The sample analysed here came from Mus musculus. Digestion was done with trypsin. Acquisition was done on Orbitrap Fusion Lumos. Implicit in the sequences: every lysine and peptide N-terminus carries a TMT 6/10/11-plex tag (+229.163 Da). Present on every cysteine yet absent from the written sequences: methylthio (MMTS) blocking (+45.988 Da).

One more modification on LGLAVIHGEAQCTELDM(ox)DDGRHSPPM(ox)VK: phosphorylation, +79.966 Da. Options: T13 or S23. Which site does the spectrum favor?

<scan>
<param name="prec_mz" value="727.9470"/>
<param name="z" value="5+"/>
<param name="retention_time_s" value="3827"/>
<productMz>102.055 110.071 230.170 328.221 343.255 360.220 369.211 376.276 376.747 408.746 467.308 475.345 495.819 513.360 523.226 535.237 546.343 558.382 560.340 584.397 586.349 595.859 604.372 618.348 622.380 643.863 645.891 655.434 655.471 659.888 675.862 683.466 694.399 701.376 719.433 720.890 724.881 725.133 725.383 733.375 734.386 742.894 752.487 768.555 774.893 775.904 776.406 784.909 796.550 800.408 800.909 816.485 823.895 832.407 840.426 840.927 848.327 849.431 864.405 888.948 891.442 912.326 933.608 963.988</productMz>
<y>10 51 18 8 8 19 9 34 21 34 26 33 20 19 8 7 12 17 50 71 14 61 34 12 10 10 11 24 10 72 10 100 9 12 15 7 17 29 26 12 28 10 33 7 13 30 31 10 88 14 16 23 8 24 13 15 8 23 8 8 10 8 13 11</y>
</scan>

b13++ at 784.909 and b14++ at 849.431: consistent with S23, not with T13. site: S23 | peptide: LGLAVIHGEAQCTELDM(ox)DDGRHS(ph)PPM(ox)VK.

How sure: 0.99
Peak labels:
  376.28 y1
  475.35 y2
  622.38 y3
  719.43 y4
  360.22 y4++
  816.49 y5
  408.75 y5++
  343.26 b1
  513.36 b3
  584.40 b4
  683.47 b5
  796.55 b6
  933.61 b7
  467.31 b7++
  495.82 b8++
  560.34 b9++
  595.86 b10++
  659.89 b11++
  734.39 b12++
  784.91 b13++
  849.43 b14++
  558.38 y3-CH4SO
  604.37 y3-H2O
  655.43 y4-CH4SO
  328.22 y4-CH4SO++
  752.49 y5-CH4SO
  376.75 y5-CH4SO++
  618.35 y9-H3PO4++
  675.86 y10-H3PO4++
  733.38 y11-H3PO4++
  864.41 y13-H3PO4++
  725.38 b12-H2O++
  775.90 b13-H2O++
  840.43 b14-H2O++
  840.93 b14-NH3++
  655.47 a5
  768.56 a6
  102.06 imm E
  110.07 imm H
  230.17 intact tag
  776.41 b13-H2O++ M+1